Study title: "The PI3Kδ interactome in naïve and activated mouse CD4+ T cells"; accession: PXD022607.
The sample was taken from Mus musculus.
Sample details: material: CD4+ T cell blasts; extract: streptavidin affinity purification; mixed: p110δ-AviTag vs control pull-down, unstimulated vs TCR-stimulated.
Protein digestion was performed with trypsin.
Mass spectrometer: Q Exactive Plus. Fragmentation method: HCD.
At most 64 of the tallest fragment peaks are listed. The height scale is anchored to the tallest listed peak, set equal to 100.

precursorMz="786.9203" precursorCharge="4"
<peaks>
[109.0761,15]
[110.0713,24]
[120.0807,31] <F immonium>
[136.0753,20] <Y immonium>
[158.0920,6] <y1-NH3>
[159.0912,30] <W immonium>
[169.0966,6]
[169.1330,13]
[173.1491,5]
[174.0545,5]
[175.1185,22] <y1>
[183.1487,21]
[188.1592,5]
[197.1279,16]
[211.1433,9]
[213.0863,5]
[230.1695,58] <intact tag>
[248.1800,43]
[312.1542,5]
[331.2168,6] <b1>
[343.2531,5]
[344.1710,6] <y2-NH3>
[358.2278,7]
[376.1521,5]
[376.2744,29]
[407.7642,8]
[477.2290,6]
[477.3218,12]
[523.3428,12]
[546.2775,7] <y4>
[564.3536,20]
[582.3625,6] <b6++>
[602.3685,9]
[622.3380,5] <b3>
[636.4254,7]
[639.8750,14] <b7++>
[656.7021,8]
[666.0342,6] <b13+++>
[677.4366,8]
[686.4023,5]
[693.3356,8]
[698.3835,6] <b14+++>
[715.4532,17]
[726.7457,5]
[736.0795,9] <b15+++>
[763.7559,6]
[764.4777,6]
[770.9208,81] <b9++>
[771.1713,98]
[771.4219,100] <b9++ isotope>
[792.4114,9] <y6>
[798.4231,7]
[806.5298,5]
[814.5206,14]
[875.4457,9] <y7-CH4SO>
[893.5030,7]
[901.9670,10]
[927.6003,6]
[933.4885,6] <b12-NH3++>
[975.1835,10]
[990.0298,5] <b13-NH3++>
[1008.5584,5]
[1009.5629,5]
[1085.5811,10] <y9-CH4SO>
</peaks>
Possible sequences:
#1 (tmt)-TYQAIK(tmt)DFN(deam)REGLPLM(ox)VFANWR, probability 75%
#2 (tmt)-TYQAIK(tmt)DFNREGLPLM(ox)VFANWR selected as M+1, probability 20%
The extra dalton could be deamidation or an isotope peak.
Taxon: Mus musculus
Measured neutral mass: 3143.652 Da